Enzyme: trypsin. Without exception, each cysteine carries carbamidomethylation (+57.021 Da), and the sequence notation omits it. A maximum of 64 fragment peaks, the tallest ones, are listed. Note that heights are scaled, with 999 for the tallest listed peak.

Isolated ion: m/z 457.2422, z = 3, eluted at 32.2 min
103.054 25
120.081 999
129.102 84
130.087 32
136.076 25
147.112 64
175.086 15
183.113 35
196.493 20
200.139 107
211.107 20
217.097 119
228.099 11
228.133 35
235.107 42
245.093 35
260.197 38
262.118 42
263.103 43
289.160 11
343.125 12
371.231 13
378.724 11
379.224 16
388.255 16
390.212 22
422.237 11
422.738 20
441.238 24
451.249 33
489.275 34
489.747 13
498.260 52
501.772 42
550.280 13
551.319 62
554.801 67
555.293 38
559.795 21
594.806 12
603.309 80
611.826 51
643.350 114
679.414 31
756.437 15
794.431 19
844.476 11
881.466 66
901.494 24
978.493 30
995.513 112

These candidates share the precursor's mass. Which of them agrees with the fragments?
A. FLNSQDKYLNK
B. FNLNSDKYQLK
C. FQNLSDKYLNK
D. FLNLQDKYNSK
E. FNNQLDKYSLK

B

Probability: 99%
Fragment matches: 120.08 imm(F), 995.51 y8, 200.14 int(NL-CO), 129.10 y1-H2O, 554.80 y9++, 881.47 y7, 147.11 y1, 551.32 y4, 498.26 y8++, 611.83 y10++, 262.12 b2, 260.20 y2, 228.13 int(NL), 245.09 b2-NH3, 130.09 y1-NH3, 679.41 y5, 978.49 y8-NH3, 136.08 imm(Y), 441.24 y7++, 794.43 y6, 388.26 y3, 371.23 y3-NH3, 489.75 y8-NH3++